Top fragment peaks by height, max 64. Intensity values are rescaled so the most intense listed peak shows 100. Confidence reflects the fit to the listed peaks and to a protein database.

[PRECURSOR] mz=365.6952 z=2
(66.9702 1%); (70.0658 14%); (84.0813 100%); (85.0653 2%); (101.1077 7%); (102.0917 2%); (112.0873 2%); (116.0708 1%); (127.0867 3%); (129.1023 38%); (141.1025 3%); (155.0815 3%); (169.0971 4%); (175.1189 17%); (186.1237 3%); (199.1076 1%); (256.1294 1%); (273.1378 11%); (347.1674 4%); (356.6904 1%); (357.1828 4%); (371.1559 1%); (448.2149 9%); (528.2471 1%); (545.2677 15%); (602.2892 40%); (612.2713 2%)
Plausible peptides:
* KGPTGDR [very high, 99%]
Mods: none
Theoretical neutral mass: 729.3770 Da
Error: -1.5 ppm
Backbone bonds with an ion: 5 of 6
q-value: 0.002
Neutral mass: 729.376 Da
Peak identities: 70.0658 (imm. P); 84.0813 (imm. K-NH3); 101.1077 (a1); 112.0873 (imm. R-NH3); 127.0867 (internal-GP-CO); 155.0815 (internal-GP); 169.0971 (b2-NH3); 175.1189 (y1); 186.1237 (b2); 199.1076 (internal-PT); 256.1294 (internal-GPT); 273.1378 (y5(2+)); 347.1674 (y3); 356.6904 (precursor-H2O(2+)); 357.1828 (precursor-NH3(2+)); 371.1559 (internal-PTGD); 448.2149 (y4); 545.2677 (y5); 602.2892 (y6)

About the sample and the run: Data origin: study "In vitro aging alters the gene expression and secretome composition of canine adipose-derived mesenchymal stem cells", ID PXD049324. The biological source of the sample is Canis lupus familiaris. Sample details: strain: adipose-derived mesenchymal stem cells; material: secretome (conditioned culture medium); health: healthy donor; medium: serum-free DMEM low glucose, 48 h; extract: TCA/deoxycholate protein precipitation, trypsin digest. Cleavage enzyme: trypsin. Instrument used: Q Exactive Plus.